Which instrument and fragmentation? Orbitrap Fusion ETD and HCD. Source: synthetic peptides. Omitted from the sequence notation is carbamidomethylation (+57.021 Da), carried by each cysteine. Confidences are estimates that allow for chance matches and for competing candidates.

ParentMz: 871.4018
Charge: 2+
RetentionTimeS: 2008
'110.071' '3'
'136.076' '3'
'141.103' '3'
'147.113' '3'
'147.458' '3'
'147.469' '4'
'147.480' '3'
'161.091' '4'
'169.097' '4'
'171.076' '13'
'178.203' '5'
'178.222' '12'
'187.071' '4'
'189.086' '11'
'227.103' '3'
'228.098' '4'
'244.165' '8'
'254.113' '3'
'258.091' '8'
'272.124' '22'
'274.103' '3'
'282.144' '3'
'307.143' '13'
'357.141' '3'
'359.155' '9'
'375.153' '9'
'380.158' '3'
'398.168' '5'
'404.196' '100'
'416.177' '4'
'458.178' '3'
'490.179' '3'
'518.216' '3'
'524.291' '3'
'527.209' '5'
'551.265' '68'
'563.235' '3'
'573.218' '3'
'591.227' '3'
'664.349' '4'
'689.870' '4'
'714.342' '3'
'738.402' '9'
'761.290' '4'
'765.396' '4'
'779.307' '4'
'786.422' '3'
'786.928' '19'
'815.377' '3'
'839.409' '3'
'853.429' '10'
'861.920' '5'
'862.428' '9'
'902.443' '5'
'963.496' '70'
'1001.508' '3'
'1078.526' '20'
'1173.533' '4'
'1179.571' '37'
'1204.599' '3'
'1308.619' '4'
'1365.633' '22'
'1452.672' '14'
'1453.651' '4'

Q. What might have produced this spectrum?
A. STTSGETDPTTIFPCK - 0.99

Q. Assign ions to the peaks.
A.
y1	147.113
a2	161.091
b2-H2O	171.076
int(GE)	187.071
b2	189.086
int(PC)	258.091
b3-H2O	272.124
int(SGE)	274.103
y2	307.143
b4-H2O	359.155
int(TSGE)	375.153
y3	404.196
b5-H2O	416.177
y4	551.265
b6	563.235
y5	664.349
b8-H2O	761.290
y6	765.396
b8	779.307
y8	963.496
y9	1078.526
b12-H2O	1173.533
y10	1179.571
y11	1308.619
y12	1365.633
y13	1452.672

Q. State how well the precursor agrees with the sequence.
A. The error is +0.8 ppm relative to the theoretical m/z of 871.4011.

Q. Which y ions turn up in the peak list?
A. y1, y2, y3, y4, y5, y6, y8, y9, y10, y11, y12 and y13.